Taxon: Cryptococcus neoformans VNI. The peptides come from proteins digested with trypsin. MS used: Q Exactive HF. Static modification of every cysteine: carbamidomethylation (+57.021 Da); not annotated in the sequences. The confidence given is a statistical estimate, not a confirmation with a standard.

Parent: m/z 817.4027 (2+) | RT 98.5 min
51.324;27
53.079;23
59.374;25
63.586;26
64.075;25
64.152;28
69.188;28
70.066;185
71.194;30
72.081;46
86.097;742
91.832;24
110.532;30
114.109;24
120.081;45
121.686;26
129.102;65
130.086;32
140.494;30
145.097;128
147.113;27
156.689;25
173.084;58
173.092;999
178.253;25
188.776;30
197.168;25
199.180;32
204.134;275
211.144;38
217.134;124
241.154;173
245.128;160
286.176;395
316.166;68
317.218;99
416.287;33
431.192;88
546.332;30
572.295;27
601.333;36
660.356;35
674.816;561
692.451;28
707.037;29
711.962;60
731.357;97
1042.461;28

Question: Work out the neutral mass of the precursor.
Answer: The calculation (m/z − 1.00728) × 2 returns 1632.791 Da.

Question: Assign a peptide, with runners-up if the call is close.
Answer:
1. TALPFADEEDEVLGK (confident)

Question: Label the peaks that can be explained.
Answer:
  70.066 immonium P
  72.081 immonium V
  86.097 immonium L/I
  120.081 immonium F
  129.102 y1-H2O
  130.086 y1-NH3
  145.097 a2
  147.113 y1
  173.092 b2
  204.134 y2
  211.144 internal LP
  217.134 internal PF-CO
  245.128 internal PF
  286.176 b3
  316.166 internal PFA
  317.218 y3
  416.287 y4
  431.192 internal PFAD
  601.333 b6
  660.356 y6
  674.816 y12++
  731.357 y13++

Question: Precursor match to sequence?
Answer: Expected m/z 817.4014; deviation +1.6 ppm.

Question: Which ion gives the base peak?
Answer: At m/z 173.092 the ion is b2, which denotes the first 2 residues (TA), charge 1+.

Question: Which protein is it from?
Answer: Chorismate synthase (CNAG_05623, J9VXQ9), residues 161 to 175.

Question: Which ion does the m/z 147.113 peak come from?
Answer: The signal at m/z 147.113 corresponds to y1, namely the last residue (K), charge 1+.